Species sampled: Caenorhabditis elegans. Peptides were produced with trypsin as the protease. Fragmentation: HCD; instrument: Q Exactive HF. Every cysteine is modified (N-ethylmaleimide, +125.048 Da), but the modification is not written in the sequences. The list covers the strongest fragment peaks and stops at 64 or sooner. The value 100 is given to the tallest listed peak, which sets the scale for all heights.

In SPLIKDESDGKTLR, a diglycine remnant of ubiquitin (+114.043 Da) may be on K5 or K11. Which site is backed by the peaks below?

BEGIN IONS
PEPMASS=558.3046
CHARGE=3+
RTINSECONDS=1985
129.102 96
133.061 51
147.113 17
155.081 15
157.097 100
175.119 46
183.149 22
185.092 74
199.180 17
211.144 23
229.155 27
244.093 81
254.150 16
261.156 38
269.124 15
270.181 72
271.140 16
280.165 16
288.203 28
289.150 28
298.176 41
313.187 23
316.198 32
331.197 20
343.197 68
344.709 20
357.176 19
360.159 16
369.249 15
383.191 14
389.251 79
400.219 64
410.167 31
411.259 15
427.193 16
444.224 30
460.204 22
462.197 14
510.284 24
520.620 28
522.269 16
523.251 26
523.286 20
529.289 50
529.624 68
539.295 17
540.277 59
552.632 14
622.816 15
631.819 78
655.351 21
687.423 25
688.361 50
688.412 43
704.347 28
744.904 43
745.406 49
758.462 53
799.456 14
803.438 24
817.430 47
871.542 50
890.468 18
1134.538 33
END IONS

Assigned site K11: SPLIKDESDGK[+114.0429]TLR. With the modification on K11 there is a fit to y4^2 at 316.198, y5 at 688.412 and y9 at 1134.538; with it on K5 there is not.

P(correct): 0.90
What each peak is: a2 157.097 | y1 175.119 | b2 185.092 | b5^2 270.181 | b3-H2O 280.165 | y2 288.203 | b3 298.176 | y4^2 316.198 | y5^2 344.709 | y3 389.251 | b4 411.259 | internal KDES 460.204 | y13^3 529.289 | y13^3 iso1 529.624 | y10-H2O^2 622.816 | y10^2 631.819 | y11^2 688.361 | y5 688.412 | y12^2 744.904 | y12^2 iso1 745.406 | y6 803.438 | y7 890.468 | y9 1134.538